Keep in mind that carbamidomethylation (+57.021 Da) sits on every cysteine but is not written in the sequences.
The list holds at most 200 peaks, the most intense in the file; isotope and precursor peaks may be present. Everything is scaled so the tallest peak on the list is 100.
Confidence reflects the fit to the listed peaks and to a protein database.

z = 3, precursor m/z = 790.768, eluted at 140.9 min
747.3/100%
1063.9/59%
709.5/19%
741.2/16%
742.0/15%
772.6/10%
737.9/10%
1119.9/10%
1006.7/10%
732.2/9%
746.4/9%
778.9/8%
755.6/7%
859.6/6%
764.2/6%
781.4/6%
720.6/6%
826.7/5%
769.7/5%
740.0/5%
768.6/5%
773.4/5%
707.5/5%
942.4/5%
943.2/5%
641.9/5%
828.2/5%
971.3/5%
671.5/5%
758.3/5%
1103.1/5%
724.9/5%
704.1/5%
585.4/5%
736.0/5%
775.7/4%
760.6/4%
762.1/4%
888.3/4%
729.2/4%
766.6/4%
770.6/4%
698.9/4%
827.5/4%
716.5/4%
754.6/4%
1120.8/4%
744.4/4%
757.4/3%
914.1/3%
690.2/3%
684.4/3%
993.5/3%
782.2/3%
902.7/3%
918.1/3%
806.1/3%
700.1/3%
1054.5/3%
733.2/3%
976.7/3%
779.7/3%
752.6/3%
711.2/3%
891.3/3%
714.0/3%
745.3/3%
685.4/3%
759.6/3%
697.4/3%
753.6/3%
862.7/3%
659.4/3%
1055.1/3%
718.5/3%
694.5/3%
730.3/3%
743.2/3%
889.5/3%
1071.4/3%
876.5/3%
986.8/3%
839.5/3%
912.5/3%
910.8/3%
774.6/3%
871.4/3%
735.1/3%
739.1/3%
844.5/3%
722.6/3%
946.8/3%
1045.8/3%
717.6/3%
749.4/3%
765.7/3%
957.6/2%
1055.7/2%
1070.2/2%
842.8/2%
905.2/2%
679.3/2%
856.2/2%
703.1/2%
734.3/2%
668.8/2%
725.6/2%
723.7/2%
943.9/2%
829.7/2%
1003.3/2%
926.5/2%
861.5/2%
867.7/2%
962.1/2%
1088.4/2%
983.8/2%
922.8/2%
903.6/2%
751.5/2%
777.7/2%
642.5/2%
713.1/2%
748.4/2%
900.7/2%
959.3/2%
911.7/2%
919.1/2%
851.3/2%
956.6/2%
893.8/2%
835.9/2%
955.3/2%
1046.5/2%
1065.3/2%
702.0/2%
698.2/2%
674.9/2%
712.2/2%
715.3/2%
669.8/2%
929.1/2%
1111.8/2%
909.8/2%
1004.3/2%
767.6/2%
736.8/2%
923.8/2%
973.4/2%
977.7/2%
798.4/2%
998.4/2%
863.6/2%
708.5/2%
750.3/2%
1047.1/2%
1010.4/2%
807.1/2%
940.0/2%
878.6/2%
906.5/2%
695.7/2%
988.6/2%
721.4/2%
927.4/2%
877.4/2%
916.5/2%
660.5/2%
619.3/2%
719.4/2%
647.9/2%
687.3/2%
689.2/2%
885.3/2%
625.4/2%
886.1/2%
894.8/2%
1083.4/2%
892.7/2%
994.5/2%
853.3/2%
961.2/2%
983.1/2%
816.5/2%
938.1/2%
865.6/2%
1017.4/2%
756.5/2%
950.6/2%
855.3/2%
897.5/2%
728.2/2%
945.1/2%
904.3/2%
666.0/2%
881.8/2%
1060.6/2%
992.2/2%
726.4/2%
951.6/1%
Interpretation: KTIDDLKNQILNLTTDNANIL
Confidence: 99%
PTMs: none; Formula: C102H176N28O36; Calculated monoisotopic mass: 2369.2802 Da; Share of listed intensity explained: 26%
Identified fragments: 747.3 is b20+++, 1063.9 is b19++, 709.5 is b19+++, 1119.9 is b20++, 1006.7 is b18++, 746.4 is b13-H2O++

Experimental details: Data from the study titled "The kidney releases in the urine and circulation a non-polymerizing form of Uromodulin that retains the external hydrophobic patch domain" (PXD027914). The sample derives from Homo sapiens. The sample: method: Orbitrap Fusion Lumos, chymotrypsin digest, CID. Protease: chymotrypsin. The method of fragmentation was CID. The fragment scans are low resolution (about ±0.5 m/z).